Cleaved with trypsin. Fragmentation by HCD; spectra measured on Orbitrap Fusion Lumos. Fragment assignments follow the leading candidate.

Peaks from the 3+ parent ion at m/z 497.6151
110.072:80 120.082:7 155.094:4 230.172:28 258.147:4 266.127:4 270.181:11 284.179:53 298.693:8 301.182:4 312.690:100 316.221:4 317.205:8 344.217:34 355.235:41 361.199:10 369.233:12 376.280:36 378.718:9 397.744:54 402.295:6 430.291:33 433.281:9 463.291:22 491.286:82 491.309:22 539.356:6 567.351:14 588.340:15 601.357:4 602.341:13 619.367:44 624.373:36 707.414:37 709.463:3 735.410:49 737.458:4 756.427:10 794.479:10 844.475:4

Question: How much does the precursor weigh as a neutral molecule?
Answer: Computed: 1489.823 Da. Method: (m/z − 1.00728) × 3.

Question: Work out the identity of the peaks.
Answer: Imm-H at 110.07; Imm-F at 120.08; whole tag at 230.17; int. HQ at 266.13; y3-H2O²⁺ at 301.18; a1 at 316.22; b1 at 344.22; y1 at 376.28; y4²⁺ at 378.72; a2 at 463.29; b2 at 491.29; y2 at 491.31; b3 at 588.34; y3-H2O at 601.36; y3-NH3 at 602.34; y3 at 619.37; a4 at 707.41; b4 at 735.41; y4 at 756.43

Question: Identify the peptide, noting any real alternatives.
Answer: [+229.1629]-NFPFHQDK[+229.1629] - almost certain

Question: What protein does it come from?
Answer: Chromosome segregation ATPase-like protein (Dhaf_0670, B8FVU9), residues 906 to 913.

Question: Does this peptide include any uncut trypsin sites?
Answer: No, none.

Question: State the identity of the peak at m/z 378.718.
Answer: m/z 378.718 is assigned as y4²⁺, that is, the last 4 residues (HQDK), charge 2+.